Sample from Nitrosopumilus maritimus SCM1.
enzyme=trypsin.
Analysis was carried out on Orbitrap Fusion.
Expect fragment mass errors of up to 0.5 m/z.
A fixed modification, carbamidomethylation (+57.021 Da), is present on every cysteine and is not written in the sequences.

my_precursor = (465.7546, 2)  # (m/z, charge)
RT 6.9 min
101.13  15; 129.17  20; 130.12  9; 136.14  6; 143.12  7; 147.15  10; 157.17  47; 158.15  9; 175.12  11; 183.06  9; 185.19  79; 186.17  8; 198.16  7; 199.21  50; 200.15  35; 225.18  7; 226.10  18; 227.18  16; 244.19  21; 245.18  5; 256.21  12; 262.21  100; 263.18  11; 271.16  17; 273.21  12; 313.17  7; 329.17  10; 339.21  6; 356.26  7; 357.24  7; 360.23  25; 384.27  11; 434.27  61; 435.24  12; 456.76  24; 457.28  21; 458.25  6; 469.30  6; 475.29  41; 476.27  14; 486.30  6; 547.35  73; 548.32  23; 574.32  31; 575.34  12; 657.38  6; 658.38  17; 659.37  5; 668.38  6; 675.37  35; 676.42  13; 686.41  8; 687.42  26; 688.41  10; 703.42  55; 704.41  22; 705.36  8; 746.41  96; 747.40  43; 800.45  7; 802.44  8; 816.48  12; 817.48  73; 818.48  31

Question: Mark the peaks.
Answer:
175.12: y1
262.21: y2
434.27: y4
547.35: y5
675.37: y6
746.41: y7
817.48: y8
185.19: b2
256.21: b3
384.27: b4
244.19: y2-H2O
360.23: y3-NH3
657.38: y6-H2O
658.38: y6-NH3
800.45: y8-NH3
356.26: a4
469.30: a5
157.17: a2 or y1-H2O
456.76: precursor-H2O++
435.24: y4 13C
548.32: y5 13C
659.37: y6-NH3 13C
676.42: y6 13C
747.40: y7 13C
818.48: y8 13C

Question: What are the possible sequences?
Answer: IAAQIGDSR
Reliability: 0.99

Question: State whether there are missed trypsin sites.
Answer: No site was missed.

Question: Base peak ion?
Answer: The ion at m/z 262.21 is y2, corresponding to the last 2 residues (SR), charge 1+.

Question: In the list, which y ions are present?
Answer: y1, y2, y4, y5, y6, y7 and y8.